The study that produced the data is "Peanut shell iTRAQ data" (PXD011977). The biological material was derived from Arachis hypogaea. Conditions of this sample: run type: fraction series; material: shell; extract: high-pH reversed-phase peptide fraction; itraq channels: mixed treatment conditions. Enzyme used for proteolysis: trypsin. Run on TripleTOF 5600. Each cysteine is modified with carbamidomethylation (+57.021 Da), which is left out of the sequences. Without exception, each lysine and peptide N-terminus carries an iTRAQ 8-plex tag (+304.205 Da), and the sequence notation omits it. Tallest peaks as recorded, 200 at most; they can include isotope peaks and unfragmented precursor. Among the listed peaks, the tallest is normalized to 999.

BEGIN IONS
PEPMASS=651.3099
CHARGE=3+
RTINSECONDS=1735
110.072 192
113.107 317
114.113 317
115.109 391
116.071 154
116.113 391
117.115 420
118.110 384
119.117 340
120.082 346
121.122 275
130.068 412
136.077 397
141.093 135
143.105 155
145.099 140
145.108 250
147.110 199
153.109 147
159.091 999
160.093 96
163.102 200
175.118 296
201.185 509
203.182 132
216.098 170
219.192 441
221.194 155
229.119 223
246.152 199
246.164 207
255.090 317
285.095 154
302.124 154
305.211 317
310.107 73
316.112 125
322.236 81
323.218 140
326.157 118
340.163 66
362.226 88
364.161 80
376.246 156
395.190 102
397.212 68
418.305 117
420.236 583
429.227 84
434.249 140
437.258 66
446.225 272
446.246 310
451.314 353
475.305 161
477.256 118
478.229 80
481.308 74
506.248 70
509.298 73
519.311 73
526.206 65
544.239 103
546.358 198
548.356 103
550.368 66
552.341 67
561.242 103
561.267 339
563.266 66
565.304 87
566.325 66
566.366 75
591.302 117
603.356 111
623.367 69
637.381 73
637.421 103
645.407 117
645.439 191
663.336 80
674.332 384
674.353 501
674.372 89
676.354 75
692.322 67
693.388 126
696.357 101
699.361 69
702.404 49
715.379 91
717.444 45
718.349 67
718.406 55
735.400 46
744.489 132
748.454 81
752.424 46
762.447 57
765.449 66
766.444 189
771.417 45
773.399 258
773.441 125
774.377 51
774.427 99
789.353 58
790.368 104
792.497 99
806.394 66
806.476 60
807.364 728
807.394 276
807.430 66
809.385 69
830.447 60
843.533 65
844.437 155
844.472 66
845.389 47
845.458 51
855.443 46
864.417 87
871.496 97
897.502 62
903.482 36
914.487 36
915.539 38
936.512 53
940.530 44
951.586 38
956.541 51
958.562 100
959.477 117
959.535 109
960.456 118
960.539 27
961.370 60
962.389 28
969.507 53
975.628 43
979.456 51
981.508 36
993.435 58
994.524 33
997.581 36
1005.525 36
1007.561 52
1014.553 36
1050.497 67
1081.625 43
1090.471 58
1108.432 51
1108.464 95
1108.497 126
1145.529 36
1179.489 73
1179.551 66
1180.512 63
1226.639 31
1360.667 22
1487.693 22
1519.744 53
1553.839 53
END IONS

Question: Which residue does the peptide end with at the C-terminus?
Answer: Arginine, symbol R.

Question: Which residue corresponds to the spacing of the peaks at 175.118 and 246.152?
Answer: The interval measures 71.034 and matches alanine (A), residue mass 71.037.

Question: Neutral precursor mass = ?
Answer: It is 1950.908 Da, since (m/z − 1.00728) × 3 gives that value.

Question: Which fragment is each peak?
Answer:
113.11: reporter ion
114.11: reporter ion
115.11: reporter ion
116.11: reporter ion
117.12: reporter ion
118.11: reporter ion
119.12: reporter ion
121.12: reporter ion
159.09: Imm-W
160.09: Imm-W isotope
175.12: y1
246.15: y2
305.21: tag ion
316.11: int(DAE)
420.24: b1
477.26: b2
544.24: y5-NH3
561.27: y5
591.30: b3
674.33: b4-H2O
674.35: y6
773.40: y7
789.35: b5-H2O
790.37: b5-NH3
807.36: b5
844.44: y8
959.48: y9
993.44: b6
1090.47: b7-H2O
1108.50: b7

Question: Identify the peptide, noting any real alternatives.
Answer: N(deam)GNTDWDAVIDAEAR [very strong, 99%]

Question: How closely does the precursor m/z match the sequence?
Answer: Theoretical m/z 651.3148; mass error -7.5 ppm.